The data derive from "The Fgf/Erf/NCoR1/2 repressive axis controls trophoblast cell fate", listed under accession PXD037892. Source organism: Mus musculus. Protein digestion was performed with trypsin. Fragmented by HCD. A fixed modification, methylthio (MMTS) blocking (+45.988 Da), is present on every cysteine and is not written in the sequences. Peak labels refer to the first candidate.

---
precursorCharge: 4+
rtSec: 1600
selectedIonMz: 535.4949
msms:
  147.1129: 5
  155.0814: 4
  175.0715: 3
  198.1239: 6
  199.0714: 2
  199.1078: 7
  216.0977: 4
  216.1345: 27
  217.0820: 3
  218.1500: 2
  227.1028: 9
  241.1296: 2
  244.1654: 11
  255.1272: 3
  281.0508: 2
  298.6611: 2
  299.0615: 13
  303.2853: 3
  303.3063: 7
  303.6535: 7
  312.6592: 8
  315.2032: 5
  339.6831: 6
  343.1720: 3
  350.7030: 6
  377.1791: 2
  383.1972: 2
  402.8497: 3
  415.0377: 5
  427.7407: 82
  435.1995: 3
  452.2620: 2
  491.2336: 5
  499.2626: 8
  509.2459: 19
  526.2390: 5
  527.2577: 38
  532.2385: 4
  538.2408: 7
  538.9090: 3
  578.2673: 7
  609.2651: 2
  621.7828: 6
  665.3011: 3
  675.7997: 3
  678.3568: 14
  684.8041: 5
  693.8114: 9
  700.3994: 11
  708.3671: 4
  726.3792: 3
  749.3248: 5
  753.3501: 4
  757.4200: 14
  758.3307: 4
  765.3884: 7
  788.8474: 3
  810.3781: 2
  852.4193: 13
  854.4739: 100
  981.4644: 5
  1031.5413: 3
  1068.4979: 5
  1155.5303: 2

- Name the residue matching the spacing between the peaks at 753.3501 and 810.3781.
  It works out to 57.0280, which fits glycine (G) (residue mass 57.0215).

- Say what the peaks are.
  {"147.11": "y1 +K", "244.17": "y2 +P", "315.20": "y3 +A", "452.26": "y4 +H", "678.36": "y6 +PE", "339.68": "y6^2+", "765.39": "y7 +S", "383.20": "y7^2+", "852.42": "y8 +S", "981.46": "y9 +E", "491.23": "y9^2+", "1068.50": "y10 +S", "1155.53": "y11 +S", "578.27": "y11^2+", "621.78": "y12^2+ +S", "665.30": "y13^2+ +S", "693.81": "y14^2+ +G", "758.33": "y15^2+ +E", "538.24": "y16^3+ +P", "343.17": "b3 +ERG", "527.26": "b5 +PS", "312.66": "b6^2+ +P", "753.35": "b7 +E", "377.18": "b7^2+", "810.38": "b8 +G", "526.24": "y10-17^2+", "684.80": "y14-18^2+", "749.32": "y15-18^2+", "509.25": "b5-18", "255.13": "b5-18^2+", "303.65": "b6-18^2+", "499.26": "a5", "435.20": "internal PEHA"}

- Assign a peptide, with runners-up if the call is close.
  ERGPSPEGSSSSESSPEHAPK - very high, 99%

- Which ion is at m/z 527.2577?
  The peak at m/z 527.2577 is b5: the first 5 residues (ERGPS), charge 1+.